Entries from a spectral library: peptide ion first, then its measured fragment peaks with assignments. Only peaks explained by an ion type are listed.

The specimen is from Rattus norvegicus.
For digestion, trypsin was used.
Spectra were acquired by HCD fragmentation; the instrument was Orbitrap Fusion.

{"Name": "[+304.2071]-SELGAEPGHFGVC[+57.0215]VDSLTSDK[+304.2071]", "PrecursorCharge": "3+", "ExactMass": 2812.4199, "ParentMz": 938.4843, "peak_list": [[1484.752,45,"y11"],[1328.666,41,"y9"],[1182.599,47,"b9"],[1069.568,110,"y7"],[1045.549,203,"b8"],[954.543,169,"y6"],[930.449,46,"b15(2+)"],[891.474,999,"b6"],[873.462,40,"b6-H2O"],[867.511,80,"y5"],[863.479,144,"a6"],[850.491,43,"y5-NH3"],[762.431,479,"b5"],[754.427,269,"y4"],[743.385,69,"b12(2+)"],[734.437,112,"a5"],[693.852,202,"b11(2+)"],[691.395,284,"b4"],[665.342,117,"b10(2+)"],[653.379,250,"y3"],[634.373,242,"b3"],[595.298,55,"PGHFGV internal"],[591.807,238,"b9(2+)"],[582.802,72,"b9-H2O(2+)"],[566.346,134,"y2"],[521.289,272,"b2"],[496.230,133,"PGHFG internal"],[493.294,61,"a2"],[451.320,715,"y1"],[392.246,175,"b1"],[375.133,43,"C[+57.0215]VD internal"],[305.214,227,"intact tag"],[298.140,44,"AEP internal"],[292.140,115,"PGH internal"],[285.135,59,"HF internal"],[195.088,61,"GH internal"],[167.093,103,"GH-CO internal"],[120.081,65,"imm. F"]]}
P(correct): 0.99

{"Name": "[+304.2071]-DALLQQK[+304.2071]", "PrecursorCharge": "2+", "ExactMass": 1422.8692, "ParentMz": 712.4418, "peak_list": [[1004.643,170,"y6"],[973.564,219,"b6"],[933.604,68,"y5"],[845.504,332,"b5"],[820.522,231,"y4"],[717.447,687,"b4"],[707.437,230,"y3"],[690.410,208,"y3-NH3"],[689.455,59,"a4"],[689.424,57,"y3-H2O"],[604.363,947,"b3"],[579.379,330,"y2"],[576.368,191,"a3"],[562.352,214,"y2-NH3"],[561.369,75,"y2-H2O"],[491.279,944,"b2"],[463.283,134,"a2"],[451.320,925,"y1"],[420.241,999,"b1"],[305.214,609,"intact tag"]]}
P(correct): 0.99

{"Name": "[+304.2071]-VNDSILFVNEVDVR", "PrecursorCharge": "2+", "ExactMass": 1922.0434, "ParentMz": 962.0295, "peak_list": [[1405.724,35,"y12"],[1290.702,208,"y11"],[1090.589,53,"y9"],[977.503,35,"y8"],[946.552,129,"b6"],[833.469,184,"b5"],[830.435,29,"y7"],[805.472,30,"a5"],[720.384,154,"b4"],[692.391,28,"a4"],[633.352,138,"b3"],[518.326,54,"b2"],[488.282,37,"y4"],[458.187,28,"NEVD internal"],[404.282,166,"b1"],[376.287,143,"a1"],[343.160,30,"VNE internal"],[305.214,205,"intact tag"],[274.187,999,"y2"],[257.161,56,"y2-NH3"],[244.093,54,"NE internal"],[201.123,28,"SI internal"],[175.119,274,"y1"],[158.092,86,"y1-NH3"],[120.081,106,"imm. F"]]}
P(correct): 0.99

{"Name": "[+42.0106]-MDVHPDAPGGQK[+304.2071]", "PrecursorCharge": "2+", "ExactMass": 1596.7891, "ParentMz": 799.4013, "peak_list": [[1073.590,299,"y8"],[976.538,65,"y7"],[861.511,380,"y6"],[808.329,70,"b7"],[790.474,999,"y5"],[780.333,48,"a7"],[737.292,202,"b6"],[693.421,260,"y4"],[636.400,228,"y3"],[579.378,93,"y2"],[562.352,75,"y2-NH3"],[525.212,465,"b4"],[507.202,49,"b4-H2O"],[497.217,141,"a4"],[451.320,531,"y1"],[449.214,48,"DVHP internal"],[421.183,77,"HPDA internal"],[388.153,150,"b3"],[360.158,213,"a3"],[350.145,79,"HPD internal"],[340.161,99,"PGGQ internal"],[305.214,237,"intact tag"],[289.085,403,"b2"],[284.124,167,"PDA internal"],[237.135,255,"VH internal"],[235.119,189,"HP internal"],[213.087,187,"PD internal"],[209.140,64,"VH-CO internal"],[185.092,47,"PD-CO internal"],[174.058,206,"b1"],[155.082,53,"PG internal"],[146.063,58,"a1"]]}
P(correct): 0.99